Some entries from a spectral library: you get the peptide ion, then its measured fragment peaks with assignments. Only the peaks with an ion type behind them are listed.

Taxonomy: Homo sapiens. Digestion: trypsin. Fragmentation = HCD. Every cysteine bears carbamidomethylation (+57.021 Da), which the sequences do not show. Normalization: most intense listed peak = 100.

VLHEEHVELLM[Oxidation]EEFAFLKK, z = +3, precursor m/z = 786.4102
110.071 ... 24 (imm(H))
120.081 ... 31 (imm(F))
129.102 ... 60 (y1-H2O)
130.086 ... 15 (y1-NH3)
147.113 ... 33 (y1)
185.164 ... 27 (a2)
213.159 ... 14 (b2)
242.186 ... 15 (LK internal)
275.208 ... 26 (y2)
350.218 ... 14 (b3)
373.186 ... 29 (b6²⁺)
487.241 ... 100 (b8²⁺)
543.786 ... 56 (b9²⁺)
600.335 ... 21 (b10²⁺)
606.401 ... 12 (y5)
673.852 ... 10 (b11²⁺)
882.519 ... 23 (y7)
911.938 ... 10 (b15²⁺)
1011.561 ... 20 (y8)
1073.053 ... 20 (y17²⁺)
1086.578 ... 15 (b9)
1140.595 ... 9 (y9-H2O)
1158.605 ... 34 (y9)
Estimated confidence: secure, 98%

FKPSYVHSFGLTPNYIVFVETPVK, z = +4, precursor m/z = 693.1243
120.082 ... 47 (imm(F))
129.103 ... 100 (y1-H2O)
130.087 ... 10 (y1-NH3)
136.076 ... 96 (imm(Y))
147.114 ... 20 (y1)
169.134 ... 14 (PV-CO internal)
184.109 ... 6 (PN-CO internal)
197.129 ... 11 (PV internal)
199.108 ... 7 (TP internal)
212.104 ... 63 (PN internal)
219.150 ... 39 (VF-CO internal)
246.182 ... 9 (y2)
247.145 ... 22 (VF internal)
276.172 ... 42 (b2)
298.177 ... 7 (TPV internal)
313.152 ... 10 (TPN internal)
325.226 ... 6 (y3-H2O)
330.145 ... 18 (PSY-H2O internal)
343.236 ... 86 (y3)
348.155 ... 7 (PSY internal)
375.168 ... 28 (PNY internal)
419.231 ... 6 (FGLT internal)
426.272 ... 10 (y4-H2O)
443.230 ... 9 (b4-NH3)
444.284 ... 73 (y4)
447.225 ... 7 (PSYV internal)
488.252 ... 6 (PNYI internal)
555.316 ... 14 (y5-H2O)
573.328 ... 35 (y5)
584.287 ... 7 (PSYVH internal)
672.396 ... 66 (y6)
673.848 ... 12 (b12-H2O²⁺)
682.857 ... 17 (b12²⁺)
779.898 ... 5 (b14-NH3²⁺)
788.406 ... 22 (b14²⁺)
819.467 ... 92 (y7)
869.935 ... 13 (b15²⁺)
900.523 ... 7 (y8-H2O)
918.534 ... 77 (y8)
1031.612 ... 9 (y9)
1346.705 ... 6 (b12-H2O)
1364.715 ... 10 (b12)
Estimated confidence: secure, 99%

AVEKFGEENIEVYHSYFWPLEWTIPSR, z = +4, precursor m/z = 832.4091
102.055 ... 7 (imm(E))
110.072 ... 25 (imm(H))
120.081 ... 32 (imm(F))
136.076 ... 15 (imm(Y))
143.118 ... 23 (a2)
158.092 ... 5 (y1-NH3)
159.092 ... 100 (imm(W))
171.113 ... 14 (b2)
175.119 ... 24 (y1)
183.149 ... 38 (PL-CO internal)
185.092 ... 6 (PS internal)
211.144 ... 23 (PL internal)
225.098 ... 5 (HS internal)
228.133 ... 3 (y4-NH3²⁺)
240.134 ... 20 (EK-H2O internal)
243.133 ... 4 (IE internal)
245.126 ... 5 (y2-NH3)
258.143 ... 6 (EK internal)
262.150 ... 3 (y2)
270.125 ... 5 (WT-H2O internal)
288.134 ... 4 (WT internal)
300.155 ... 4 (b3)
301.130 ... 5 (YH internal)
340.187 ... 16 (PLE internal)
342.177 ... 26 (y3-NH3)
359.203 ... 52 (y3)
388.161 ... 5 (YHS internal)
472.287 ... 25 (y4)
557.309 ... 5 (b5-H2O)
573.335 ... 47 (y5)
575.322 ... 9 (b5)
741.403 ... 4 (y6-H2O)
759.414 ... 47 (y6)
870.448 ... 7 (y7-H2O)
888.457 ... 35 (y7)
939.436 ... 4 (b16-H2O²⁺)
1001.544 ... 10 (y8)
1004.471 ... 3 (b9)
1098.593 ... 11 (y9)
Estimated confidence: secure, 99%

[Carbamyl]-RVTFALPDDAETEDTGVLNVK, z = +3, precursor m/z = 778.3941
213.086 ... 5 (PD internal)
328.114 ... 22 (PDD internal)
360.223 ... 13 (y3)
473.309 ... 7 (y4)
528.193 ... 17 (PDDAE internal)
529.768 ... 4 (b9²⁺)
618.337 ... 26 (b5)
629.402 ... 9 (y6)
714.400 ... 6 (b6-NH3)
730.444 ... 6 (y7)
731.420 ... 100 (b6)
801.876 ... 18 (y15²⁺)
802.364 ... 5 (b14²⁺)
845.473 ... 23 (y8)
974.514 ... 17 (y9)
1058.524 ... 8 (b9)
1075.554 ... 22 (y10)
1258.609 ... 5 (b11)
Estimated confidence: secure, 99%

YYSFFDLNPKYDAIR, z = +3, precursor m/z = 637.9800
120.081 ... 53 (imm(F))
136.076 ... 100 (imm(Y))
158.092 ... 2 (y1-NH3)
175.119 ... 19 (y1)
207.113 ... 19 (SF-CO internal)
226.155 ... 4 (PK internal)
235.107 ... 8 (SF internal)
263.102 ... 2 (FD internal)
299.139 ... 19 (a2)
327.135 ... 2 (b2)
359.240 ... 8 (y3)
410.170 ... 2 (FFD internal)
474.263 ... 2 (y4)
497.202 ... 2 (SFFD internal)
765.419 ... 2 (y6)
862.477 ... 16 (y7)
959.491 ... 2 (y8-NH3)
976.518 ... 5 (y8)
Estimated confidence: secure, 99%

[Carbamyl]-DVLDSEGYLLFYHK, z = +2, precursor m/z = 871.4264
120.081 ... 35 (imm(F))
129.102 ... 31 (y1-H2O)
136.076 ... 23 (imm(Y))
147.113 ... 23 (y1)
230.114 ... 20 (a2)
258.109 ... 100 (b2)
284.172 ... 26 (y2)
328.187 ... 10 (VLD internal)
371.196 ... 28 (b3)
447.238 ... 24 (y3)
486.220 ... 18 (b4)
594.302 ... 34 (y4)
707.387 ... 25 (y5)
759.318 ... 19 (b7)
820.467 ... 21 (y6)
983.541 ... 9 (y7)
1040.555 ... 42 (y8)
1169.597 ... 16 (y9)
1256.624 ... 35 (y10)
1371.653 ... 52 (y11)
1484.742 ... 18 (y12)
Estimated confidence: secure, 99%